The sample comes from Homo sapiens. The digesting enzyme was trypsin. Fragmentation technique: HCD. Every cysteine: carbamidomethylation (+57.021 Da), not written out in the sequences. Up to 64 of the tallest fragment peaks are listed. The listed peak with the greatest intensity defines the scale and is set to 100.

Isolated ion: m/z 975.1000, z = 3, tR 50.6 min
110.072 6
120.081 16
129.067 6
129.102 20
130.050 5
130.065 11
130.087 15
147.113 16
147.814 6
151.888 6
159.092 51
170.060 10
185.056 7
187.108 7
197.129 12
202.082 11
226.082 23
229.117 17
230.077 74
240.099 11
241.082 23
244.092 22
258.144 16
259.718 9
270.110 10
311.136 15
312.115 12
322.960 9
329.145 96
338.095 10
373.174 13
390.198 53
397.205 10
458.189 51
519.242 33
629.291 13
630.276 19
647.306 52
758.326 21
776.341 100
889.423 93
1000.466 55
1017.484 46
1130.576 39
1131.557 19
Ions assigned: {"y1": 147.11, "y3": 390.20, "y4": 519.24, "y5": 647.31, "y6": 776.34, "y7": 889.42, "y8": 1017.48, "y9": 1130.58, "b2": 230.08, "b3": 329.15, "b4": 458.19, "y1-H2O": 129.10, "y1-NH3": 130.09, "y2-H2O": 258.14, "y3-NH3": 373.17, "y5-H2O": 629.29, "y5-NH3": 630.28, "y6-H2O": 758.33, "y8-NH3": 1000.47, "b3-H2O": 311.14, "b3-NH3": 312.12, "a2": 202.08, "EN-H2O internal": 226.08, "VE internal": 229.12, "EN internal": 244.09, "immonium F": 120.08, "immonium W": 159.09}
Candidate peptides:
* NDVEIEEEEFWENELQIEQENEK picked at isotope +1	90%
Modified residues: none; Chemical formula: C125H184N30O51; Share of listed intensity explained: 85%; Protein match: Ras association domain-containing protein 8 (RASSF8, Q8NHQ8); Precursor neutral mass: 2922.278 Da (M+1 peak)